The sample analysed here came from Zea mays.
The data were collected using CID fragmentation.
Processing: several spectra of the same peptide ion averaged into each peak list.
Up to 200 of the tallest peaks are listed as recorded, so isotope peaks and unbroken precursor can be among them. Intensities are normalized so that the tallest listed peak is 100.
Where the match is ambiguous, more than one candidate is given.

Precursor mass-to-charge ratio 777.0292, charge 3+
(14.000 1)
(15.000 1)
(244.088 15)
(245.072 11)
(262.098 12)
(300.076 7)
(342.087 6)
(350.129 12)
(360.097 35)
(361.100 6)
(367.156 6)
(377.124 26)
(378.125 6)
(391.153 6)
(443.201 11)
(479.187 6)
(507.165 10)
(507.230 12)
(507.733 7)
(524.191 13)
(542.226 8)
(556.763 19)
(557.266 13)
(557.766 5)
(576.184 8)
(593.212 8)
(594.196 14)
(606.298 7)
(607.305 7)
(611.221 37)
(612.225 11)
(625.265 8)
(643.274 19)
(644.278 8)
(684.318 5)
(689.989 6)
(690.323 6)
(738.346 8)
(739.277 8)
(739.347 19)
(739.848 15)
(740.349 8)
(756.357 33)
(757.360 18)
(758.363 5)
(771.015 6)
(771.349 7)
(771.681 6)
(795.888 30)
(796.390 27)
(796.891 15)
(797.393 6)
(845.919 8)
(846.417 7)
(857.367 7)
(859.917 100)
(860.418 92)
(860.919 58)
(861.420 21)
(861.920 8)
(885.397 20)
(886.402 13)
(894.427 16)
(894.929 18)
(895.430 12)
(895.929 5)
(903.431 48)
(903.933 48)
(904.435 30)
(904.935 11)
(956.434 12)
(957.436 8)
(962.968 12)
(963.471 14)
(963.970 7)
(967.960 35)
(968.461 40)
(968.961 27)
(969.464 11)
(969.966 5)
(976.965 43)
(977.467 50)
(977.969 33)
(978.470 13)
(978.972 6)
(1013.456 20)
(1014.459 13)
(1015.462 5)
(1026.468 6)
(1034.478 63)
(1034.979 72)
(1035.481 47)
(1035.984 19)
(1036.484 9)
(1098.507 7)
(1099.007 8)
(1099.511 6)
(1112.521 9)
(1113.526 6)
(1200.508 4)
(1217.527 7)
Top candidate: HQFETIEQVVEHIQSFDQD
Certainty: almost certain
PTMs: none | Chemical formula: C102H149N27O36 | Share of listed intensity explained: 88% | Residues whose order the peaks leave open: H1-E4, E11-H12
Ions assigned:
262.098 y2+
377.124 y3+
524.191 y4+
611.221 y5+
739.277 y6+
1217.527 y10+
542.226 b4+
643.274 b5+
756.357 b6+
885.397 b7+
443.201 b7++
1013.456 b8+
507.230 b8++
1112.521 b9+
556.763 b9++
606.298 b10++
739.347 b12++
795.888 b13++
859.917 b14++
903.431 b15++
976.965 b16++
1034.478 b17++
1098.507 b18++
244.088 y2-H2O+
245.072 y2-NH3+
360.097 y3-NH3+
507.165 y4-NH3+
593.212 y5-H2O+
594.196 y5-NH3+
1200.508 y10-NH3+
625.265 b5-H2O+
738.346 b6-H2O+
967.960 b16-H2O++
771.015 precursor-H2O+++
350.129 internal SFD
391.153 internal FDQ
361.100 y3-NH3+ 13C
378.125 y3+ 13C
507.733 b8++ 13C
557.266 b9++ 13C
557.766 b9++ 13C2
612.225 y5+ 13C
644.278 b5+ 13C
739.848 b12++ 13C
740.349 b12++ 13C2
757.360 b6+ 13C
758.363 b6+ 13C2
771.349 precursor-H2O+++ 13C
771.681 precursor-H2O+++ 13C2
796.390 b13++ 13C
796.891 b13++ 13C2
797.393 b13++ 13C3
860.418 b14++ 13C
860.919 b14++ 13C2
861.420 b14++ 13C3
886.402 b7+ 13C
903.933 b15++ 13C
904.435 b15++ 13C2
904.935 b15++ 13C3
968.461 b16-H2O++ 13C
968.961 b16-H2O++ 13C2
969.464 b16-H2O++ 13C3
977.467 b16++ 13C
977.969 b16++ 13C2
978.470 b16++ 13C3
1014.459 b8+ 13C
1015.462 b8+ 13C2
1034.979 b17++ 13C
1035.481 b17++ 13C2
1035.984 b17++ 13C3
1099.007 b18++ 13C
1099.511 b18++ 13C2
1113.526 b9+ 13C